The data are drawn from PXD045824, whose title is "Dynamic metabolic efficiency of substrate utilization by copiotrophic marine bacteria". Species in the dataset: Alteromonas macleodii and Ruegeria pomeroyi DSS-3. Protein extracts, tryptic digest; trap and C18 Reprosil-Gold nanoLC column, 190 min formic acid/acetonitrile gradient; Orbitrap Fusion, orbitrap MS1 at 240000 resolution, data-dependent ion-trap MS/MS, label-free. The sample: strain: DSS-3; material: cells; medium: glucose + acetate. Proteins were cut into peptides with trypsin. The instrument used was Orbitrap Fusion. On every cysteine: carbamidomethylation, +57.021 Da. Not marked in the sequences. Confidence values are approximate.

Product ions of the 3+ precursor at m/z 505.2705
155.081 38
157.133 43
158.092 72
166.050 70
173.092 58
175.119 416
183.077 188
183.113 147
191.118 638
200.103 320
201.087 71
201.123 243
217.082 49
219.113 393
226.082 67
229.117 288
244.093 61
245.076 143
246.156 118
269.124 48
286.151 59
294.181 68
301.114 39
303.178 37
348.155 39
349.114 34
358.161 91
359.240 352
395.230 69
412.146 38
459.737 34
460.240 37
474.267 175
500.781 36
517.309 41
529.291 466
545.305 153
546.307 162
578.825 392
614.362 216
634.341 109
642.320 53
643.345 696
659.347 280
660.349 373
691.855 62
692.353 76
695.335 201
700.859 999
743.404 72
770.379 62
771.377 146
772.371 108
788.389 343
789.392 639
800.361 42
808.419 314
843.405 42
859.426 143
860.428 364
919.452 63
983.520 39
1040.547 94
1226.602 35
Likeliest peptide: IDEVGTREPTIQR
ID confidence: 0.99
Next best: none close
Mods: none
Precursor mass error: +0.0 ppm
Backbone bonds with an ion: 10 of 12
Organism: Ruegeria pomeroyi
Order taken from the database: T6-R7, T10-I11
Marked peaks: y1-NH3 158.09, y1 175.12, a2 201.12, b2 229.12, y2-NH3 286.15, y2 303.18, b3 358.16, y8 2+ 500.78, y4 517.31, y9 2+ 529.29, y10 2+ 578.83, y5 614.36, y11-H2O 2+ 634.34, y11 2+ 643.35, y12-H2O 2+ 691.86, y12-NH3 2+ 692.35, y12 2+ 700.86, y6 743.40, y8-NH3 983.52, y9-NH3 1040.55
Probably co-isolated: FAENADLAR (2+), giving b2 219.11, y2 246.16, b3 348.16, y3 359.24, y4 474.27, y5 545.31, y6 659.35, y7 788.39, y8 859.43